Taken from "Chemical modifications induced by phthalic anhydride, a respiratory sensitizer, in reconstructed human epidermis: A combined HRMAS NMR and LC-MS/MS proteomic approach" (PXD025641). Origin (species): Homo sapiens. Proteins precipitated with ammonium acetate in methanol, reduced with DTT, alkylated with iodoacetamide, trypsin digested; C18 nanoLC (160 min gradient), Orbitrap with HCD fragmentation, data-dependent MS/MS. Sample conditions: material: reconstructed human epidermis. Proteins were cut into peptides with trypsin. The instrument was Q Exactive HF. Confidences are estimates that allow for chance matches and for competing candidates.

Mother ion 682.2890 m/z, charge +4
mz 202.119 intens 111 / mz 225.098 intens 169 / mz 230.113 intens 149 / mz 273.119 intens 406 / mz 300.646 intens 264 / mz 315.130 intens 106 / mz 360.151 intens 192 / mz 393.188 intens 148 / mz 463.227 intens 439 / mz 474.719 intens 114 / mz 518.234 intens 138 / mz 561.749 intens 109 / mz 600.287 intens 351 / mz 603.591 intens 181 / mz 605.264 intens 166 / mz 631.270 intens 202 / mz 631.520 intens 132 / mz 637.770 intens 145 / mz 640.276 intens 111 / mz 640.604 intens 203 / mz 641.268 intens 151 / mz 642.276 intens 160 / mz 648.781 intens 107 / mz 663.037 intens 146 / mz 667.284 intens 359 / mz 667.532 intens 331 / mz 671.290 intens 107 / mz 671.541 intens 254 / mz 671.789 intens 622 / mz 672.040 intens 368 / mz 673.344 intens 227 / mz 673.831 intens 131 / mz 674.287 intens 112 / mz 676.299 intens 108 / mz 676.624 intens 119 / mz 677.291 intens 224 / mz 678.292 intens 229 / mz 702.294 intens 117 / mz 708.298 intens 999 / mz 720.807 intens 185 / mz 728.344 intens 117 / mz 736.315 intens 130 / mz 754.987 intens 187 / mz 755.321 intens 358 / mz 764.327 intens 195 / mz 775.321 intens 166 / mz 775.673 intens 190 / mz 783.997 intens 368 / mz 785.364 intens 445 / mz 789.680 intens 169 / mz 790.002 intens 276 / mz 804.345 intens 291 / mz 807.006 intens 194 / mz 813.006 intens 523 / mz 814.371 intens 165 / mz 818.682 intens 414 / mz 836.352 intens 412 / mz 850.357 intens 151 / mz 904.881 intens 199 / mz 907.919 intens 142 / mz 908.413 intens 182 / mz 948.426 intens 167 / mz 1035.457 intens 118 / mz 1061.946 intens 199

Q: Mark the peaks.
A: {"y5+": 463.227, "y6+": 600.287, "y6++": 300.646, "y7+": 728.344, "y8+": 785.364, "y8++": 393.188, "y9+": 948.426, "y9++": 474.719, "y10+": 1035.457, "y10++": 518.234, "y11++": 561.749, "y12++": 605.264, "y13++": 648.781, "y14++": 677.291, "y15++": 720.807, "y16++": 764.327, "y18++": 836.352, "y19++": 904.881, "y19+++": 603.591, "y22++": 1061.946, "y22+++": 708.298, "y24+++": 789.680, "y25+++": 818.682, "b3+": 273.119, "b4+": 360.151, "b23+++": 755.321, "y13-NH3++": 640.276, "b14-H2O++": 678.292, "int. GEQ": 315.130}

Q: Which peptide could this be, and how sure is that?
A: SGQSSR[Deamidated]GEQHGSSSGSSSSYGQHGSGSR
P(correct): 0.90
Runners-up: none in contention

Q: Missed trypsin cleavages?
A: Zero.

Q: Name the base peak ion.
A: m/z 708.298, ion y22+++, the last 22 residues (GEQHGSSSGSSSSYGQHGSGSR), charge 3+.